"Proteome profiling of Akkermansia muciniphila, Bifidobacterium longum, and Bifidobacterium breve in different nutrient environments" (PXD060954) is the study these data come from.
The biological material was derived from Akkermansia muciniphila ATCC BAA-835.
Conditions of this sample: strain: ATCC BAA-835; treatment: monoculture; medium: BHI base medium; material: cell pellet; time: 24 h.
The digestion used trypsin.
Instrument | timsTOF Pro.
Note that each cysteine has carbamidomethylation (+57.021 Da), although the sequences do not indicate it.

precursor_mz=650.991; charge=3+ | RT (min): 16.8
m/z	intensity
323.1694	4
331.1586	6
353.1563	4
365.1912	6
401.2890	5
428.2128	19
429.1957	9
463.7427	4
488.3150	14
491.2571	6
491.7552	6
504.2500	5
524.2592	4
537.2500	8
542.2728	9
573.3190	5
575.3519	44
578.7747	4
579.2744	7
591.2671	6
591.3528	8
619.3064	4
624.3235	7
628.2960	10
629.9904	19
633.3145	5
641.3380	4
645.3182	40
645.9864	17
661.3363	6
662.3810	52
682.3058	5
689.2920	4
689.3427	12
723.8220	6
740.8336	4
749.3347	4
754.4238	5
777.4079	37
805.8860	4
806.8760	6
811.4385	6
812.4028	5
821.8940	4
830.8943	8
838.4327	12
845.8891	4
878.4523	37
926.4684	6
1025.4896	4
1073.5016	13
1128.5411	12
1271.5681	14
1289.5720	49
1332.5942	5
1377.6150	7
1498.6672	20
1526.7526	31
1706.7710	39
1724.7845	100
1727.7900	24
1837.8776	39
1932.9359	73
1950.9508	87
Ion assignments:
ion	m/z
y3 +LIR	401.2890
y4 +S	488.3150
y5 +S	575.3519
y6 +S	662.3810
y7 +D	777.4079
y8 +T	878.4523
y9 +M[+15.9949]	1025.4896
y13 2+	749.3347
y14 2+ +L	805.8860
y15 +N	1724.7845
y16 +I	1837.8776
b5	591.3528
b6 +Y	754.4238
b7 +G	811.4385
b8 +D	926.4684
b8 2+	463.7427
b9 +M[+15.9949]	1073.5016
b9 2+	537.2500
b11 +TD	1289.5720
y9-H2O 2+	504.2500
y13-NH3 2+	740.8336
y15-H2O	1706.7710
b10-H2O 2+	578.7747
b10-NH3 2+	579.2744
b11-H2O	1271.5681
b13-NH3 2+	723.8220
parent-NH3 3+	645.3182
parent	1950.9508
NLH internal	365.1912
Peptide matches:
- LINLHYGDM[+15.9949]TDSSSLIR, confident
PTMs: oxidation on M9
Elemental formula: C83H135N23O29S
Intensity explained: 63%
Bonds covered: 14 of 16
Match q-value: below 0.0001
Order taken from the database: L15-R17